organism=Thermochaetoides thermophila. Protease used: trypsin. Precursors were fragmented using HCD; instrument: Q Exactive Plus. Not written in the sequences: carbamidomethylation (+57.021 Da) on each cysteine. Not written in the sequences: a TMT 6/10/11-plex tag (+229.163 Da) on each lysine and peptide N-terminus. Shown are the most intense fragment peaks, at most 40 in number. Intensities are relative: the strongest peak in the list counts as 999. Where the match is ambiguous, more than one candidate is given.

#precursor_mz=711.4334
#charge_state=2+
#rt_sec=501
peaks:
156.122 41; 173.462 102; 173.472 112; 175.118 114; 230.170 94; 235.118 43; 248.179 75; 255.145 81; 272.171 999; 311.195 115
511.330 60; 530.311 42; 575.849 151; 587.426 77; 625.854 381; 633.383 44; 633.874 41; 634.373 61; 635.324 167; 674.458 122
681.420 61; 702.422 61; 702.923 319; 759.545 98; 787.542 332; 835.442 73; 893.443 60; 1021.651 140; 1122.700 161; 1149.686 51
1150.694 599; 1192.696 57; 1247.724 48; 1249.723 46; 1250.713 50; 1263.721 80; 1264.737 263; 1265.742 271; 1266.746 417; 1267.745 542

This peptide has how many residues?
A total of 8 residues.

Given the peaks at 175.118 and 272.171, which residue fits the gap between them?
The gap comes to 97.053. The residue that fits is proline (P), residue mass 97.053.

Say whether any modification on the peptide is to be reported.
No modification to report.

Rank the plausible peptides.
KSIPHEPR
Est. probability: 99%
Next best: none found

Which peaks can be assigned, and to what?
y(1) = 175.118 | intact tag = 230.170 | int PH = 235.118 | y(2)-NH3 = 255.145 | y(2) = 272.171 | b(5) 2+ = 511.330 | b(6) 2+ = 575.849 | b(1) = 587.426 | y(5) = 635.324 | b(2) = 674.458 | parent-H2O 2+ = 702.422 | parent-NH3 2+ = 702.923 | a(3) = 759.545 | b(3) = 787.542 | y(7) = 835.442 | b(5) = 1021.651 | a(6) = 1122.700 | b(6) = 1150.694

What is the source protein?
60S ribosomal protein L25-like protein (CTHT_0023650, G0S507, Chaetomium thermophilum), residues 62 to 69.

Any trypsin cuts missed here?
1, located after K1.

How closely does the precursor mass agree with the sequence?
Error -2.4 ppm vs. calculated m/z 711.4351.